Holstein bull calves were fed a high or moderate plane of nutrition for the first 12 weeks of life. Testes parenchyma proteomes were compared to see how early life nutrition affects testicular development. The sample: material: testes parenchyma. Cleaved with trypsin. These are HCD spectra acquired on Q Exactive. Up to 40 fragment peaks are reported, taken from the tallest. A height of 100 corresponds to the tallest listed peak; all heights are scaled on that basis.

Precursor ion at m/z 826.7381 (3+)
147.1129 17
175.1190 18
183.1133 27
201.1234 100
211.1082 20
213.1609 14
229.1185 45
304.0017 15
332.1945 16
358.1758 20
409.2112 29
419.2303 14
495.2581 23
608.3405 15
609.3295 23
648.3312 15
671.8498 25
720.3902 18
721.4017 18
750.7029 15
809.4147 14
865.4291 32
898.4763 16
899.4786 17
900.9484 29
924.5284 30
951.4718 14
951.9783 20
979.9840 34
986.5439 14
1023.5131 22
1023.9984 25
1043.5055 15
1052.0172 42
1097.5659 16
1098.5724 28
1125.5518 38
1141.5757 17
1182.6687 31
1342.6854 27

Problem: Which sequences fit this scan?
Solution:
1. EVFGSGTAC(cam)QVC(cam)PVHQILYQGK - 99%

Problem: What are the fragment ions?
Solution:
ion	m/z
y1+	147.1129
a2+	201.1234
b2-H2O+	211.1082
b2+	229.1185
y3+	332.1945
b3-H2O+	358.1758
y4+	495.2581
y5+	608.3405
y11++	671.8498
y20+++	750.7029
y14++	865.4291
y15++	900.9484
y16++	951.4718
y16++ isotope	951.9783
y17++	979.9840
y8+	986.5439
y19-NH3++	1043.5055
y19++	1052.0172
y20++	1125.5518
y10+	1182.6687
y11+	1342.6854